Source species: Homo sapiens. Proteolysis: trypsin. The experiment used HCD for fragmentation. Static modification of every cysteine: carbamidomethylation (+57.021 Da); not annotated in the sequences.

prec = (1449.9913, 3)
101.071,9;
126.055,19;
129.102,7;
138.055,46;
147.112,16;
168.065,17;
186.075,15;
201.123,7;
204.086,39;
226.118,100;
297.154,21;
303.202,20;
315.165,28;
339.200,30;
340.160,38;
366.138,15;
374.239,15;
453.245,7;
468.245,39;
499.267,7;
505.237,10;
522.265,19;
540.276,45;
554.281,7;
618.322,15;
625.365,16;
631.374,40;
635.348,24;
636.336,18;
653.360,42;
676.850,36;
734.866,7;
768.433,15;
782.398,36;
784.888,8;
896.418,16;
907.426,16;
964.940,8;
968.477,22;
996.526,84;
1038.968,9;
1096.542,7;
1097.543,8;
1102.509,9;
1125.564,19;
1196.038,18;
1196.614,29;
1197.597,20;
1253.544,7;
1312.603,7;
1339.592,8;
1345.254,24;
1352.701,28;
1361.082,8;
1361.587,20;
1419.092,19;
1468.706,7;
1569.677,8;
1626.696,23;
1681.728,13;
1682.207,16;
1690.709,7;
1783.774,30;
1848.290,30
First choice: LSNPQIEWQNSTIDSEDGEQ[Deamidated]FDNMTDGVAEPMHGSLAGVK
ID confidence: 70%
Next best: LSNPQIEWQNSTIDSEDGEQFDN[Deamidated]MTDGVAEPMHGSLAGVK - 20%
Observed mass: 4346.952 Da
Marked peaks (first sequence):
101.071,9 [immonium Q];
126.055,19 [n/a];
129.102,7 [y1-H2O];
138.055,46 [n/a];
147.112,16 [y1];
168.065,17 [n/a];
186.075,15 [n/a];
201.123,7 [b2];
204.086,39 [n/a];
226.118,100 [int(PQ)];
297.154,21 [b3-H2O];
303.202,20 [y3];
315.165,28 [b3];
339.200,30 [int(PQI)];
340.160,38 [int(NPQ)];
366.138,15 [n/a];
374.239,15 [y4];
453.245,7 [int(NPQI)];
468.245,39 [int(PQIE)];
499.267,7 [n/a];
505.237,10 [n/a];
522.265,19 [b5-H2O];
540.276,45 [b5];
554.281,7 [y11-H2O^2];
618.322,15 [n/a];
625.365,16 [a6];
631.374,40 [y7];
635.348,24 [b6-H2O];
636.336,18 [b6-NH3];
653.360,42 [b6];
676.850,36 [y14^2];
734.866,7 [n/a];
768.433,15 [y8];
782.398,36 [b7];
784.888,8 [y16^2];
896.418,16 [n/a];
907.426,16 [y18^2];
964.940,8 [y19^2];
968.477,22 [b8];
996.526,84 [y10];
1038.968,9 [n/a];
1096.542,7 [b9];
1097.543,8 [b9+i];
1102.509,9 [n/a];
1125.564,19 [y11];
1196.038,18 [y23^2];
1196.614,29 [y12];
1197.597,20 [n/a];
1253.544,7 [y24^2];
1312.603,7 [n/a];
1339.592,8 [n/a];
1345.254,24 [y37^3];
1352.701,28 [y14];
1361.082,8 [n/a];
1361.587,20 [y26^2];
1419.092,19 [y27^2];
1468.706,7 [n/a];
1569.677,8 [y30^2];
1626.696,23 [y31^2];
1681.728,13 [y32-H2O^2];
1682.207,16 [y32-NH3^2];
1690.709,7 [y32^2];
1783.774,30 [y33^2];
1848.290,30 [y34^2]